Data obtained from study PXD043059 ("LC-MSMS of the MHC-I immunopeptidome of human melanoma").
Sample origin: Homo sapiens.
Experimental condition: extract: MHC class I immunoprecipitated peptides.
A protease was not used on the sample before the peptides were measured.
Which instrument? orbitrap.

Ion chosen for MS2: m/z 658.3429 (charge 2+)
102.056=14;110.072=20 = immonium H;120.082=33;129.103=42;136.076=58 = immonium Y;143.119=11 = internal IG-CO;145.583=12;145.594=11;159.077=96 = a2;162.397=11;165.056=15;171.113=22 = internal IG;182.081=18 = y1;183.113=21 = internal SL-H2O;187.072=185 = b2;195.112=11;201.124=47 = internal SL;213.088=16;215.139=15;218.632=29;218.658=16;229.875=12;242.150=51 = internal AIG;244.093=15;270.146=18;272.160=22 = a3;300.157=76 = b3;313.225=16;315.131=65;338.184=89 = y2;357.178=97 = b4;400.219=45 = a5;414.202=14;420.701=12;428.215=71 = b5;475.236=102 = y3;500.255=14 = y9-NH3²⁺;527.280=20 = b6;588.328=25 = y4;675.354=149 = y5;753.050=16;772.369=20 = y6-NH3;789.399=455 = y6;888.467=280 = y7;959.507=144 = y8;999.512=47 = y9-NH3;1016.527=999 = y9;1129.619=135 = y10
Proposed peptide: DAIGAVNSLHRY [0.99]
Modifications: none
Chemical formula: C57H90N18O18
Error: +2.4 ppm
Bond coverage: 10 of 11
Protein: Meiosis regulator and mRNA stability factor 1 (MARF1, Q9Y4F3)
Protein positions: 845-856
Organism: Homo sapiens
Neutral mass: 1314.671 Da